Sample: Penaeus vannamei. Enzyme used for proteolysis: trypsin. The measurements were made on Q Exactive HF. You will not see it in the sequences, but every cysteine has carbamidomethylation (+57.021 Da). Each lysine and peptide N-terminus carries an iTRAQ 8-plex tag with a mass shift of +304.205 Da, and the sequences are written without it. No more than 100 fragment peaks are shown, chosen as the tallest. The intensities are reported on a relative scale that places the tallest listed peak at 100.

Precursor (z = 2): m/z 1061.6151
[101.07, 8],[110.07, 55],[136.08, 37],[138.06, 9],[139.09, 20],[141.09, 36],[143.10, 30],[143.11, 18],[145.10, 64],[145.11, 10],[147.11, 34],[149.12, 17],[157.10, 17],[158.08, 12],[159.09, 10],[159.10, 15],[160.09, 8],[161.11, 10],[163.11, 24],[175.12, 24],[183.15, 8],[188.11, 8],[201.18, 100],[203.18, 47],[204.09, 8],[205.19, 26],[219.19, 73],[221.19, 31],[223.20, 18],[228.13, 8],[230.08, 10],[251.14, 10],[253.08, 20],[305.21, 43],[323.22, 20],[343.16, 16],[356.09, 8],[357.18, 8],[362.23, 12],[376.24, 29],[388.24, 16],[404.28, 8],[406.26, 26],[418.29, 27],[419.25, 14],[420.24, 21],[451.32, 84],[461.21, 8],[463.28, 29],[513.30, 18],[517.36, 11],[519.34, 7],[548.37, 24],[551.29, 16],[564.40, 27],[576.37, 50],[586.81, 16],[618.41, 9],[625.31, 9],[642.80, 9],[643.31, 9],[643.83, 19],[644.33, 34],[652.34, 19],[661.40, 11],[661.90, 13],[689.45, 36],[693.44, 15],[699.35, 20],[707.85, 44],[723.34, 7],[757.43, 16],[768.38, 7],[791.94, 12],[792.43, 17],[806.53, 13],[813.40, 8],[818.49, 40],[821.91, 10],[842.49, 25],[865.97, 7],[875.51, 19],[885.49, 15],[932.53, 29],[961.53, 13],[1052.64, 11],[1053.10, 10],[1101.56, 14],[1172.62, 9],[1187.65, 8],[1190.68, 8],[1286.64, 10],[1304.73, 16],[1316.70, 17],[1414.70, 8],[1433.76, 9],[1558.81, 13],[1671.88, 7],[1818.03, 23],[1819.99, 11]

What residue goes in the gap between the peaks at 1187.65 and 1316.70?
They sit 129.05 apart, and that matches glutamate (E) (residue mass 129.04).

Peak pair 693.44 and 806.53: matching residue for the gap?
The gap amounts to 113.09; the matching residue is leucine or isoleucine (L/I) at residue mass 113.08.

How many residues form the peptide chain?
15 residues in total.

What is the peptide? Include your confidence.
TGLLEGGPSAEIELK 99%

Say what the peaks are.
451.32  y1
564.40  y2
693.44  y3
806.53  y4
1190.68  y8
1304.73  y10
1433.76  y11
406.26  b1
463.28  b2
576.37  b3
689.45  b4
818.49  b5
875.51  b6
932.53  b7
1187.65  b10
1316.70  b11
1558.81  b13
1671.88  b14
548.37  a3
1053.10  p-NH3++
357.18  int LEGG

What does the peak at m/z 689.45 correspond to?
m/z 689.45 is identified as b4, representing the first 4 residues (TGLL), charge 1+.